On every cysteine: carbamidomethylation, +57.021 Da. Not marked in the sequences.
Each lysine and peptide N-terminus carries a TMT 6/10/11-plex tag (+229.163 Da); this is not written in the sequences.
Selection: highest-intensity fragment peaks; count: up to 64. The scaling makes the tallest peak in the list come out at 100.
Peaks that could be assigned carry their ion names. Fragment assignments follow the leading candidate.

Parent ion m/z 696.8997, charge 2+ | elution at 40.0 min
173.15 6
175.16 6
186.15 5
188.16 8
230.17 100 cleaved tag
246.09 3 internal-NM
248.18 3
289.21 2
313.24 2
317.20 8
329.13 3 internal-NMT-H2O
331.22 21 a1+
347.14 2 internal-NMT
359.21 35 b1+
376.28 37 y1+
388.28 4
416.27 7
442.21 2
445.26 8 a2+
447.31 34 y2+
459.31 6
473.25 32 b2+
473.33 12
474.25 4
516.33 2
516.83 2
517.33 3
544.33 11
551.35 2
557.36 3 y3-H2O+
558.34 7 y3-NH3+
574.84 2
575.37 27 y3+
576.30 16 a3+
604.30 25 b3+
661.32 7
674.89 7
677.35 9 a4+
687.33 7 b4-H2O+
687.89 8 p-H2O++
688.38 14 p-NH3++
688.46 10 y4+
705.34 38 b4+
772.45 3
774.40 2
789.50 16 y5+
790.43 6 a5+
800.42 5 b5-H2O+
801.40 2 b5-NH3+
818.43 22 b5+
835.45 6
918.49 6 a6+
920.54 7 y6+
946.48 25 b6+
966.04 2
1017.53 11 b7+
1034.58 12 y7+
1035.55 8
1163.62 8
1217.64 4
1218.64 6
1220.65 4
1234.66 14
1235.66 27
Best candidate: ENMTLQAK - very high, 99%
Calculated mass: 1391.7848 Da; Intensity explained: 74%; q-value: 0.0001; Precursor neutral mass: 1391.785 Da; Order taken from the database: none

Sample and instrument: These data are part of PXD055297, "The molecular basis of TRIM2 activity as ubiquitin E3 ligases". The study's record names Homo sapiens and Mus musculus. Sample conditions: method: TMT isobaric labelling, high pH reversed-phase fractionation, nanoLC-MS/MS DDA; fraction: fraction 11. Digestion protease: trypsin. Frag. method: HCD.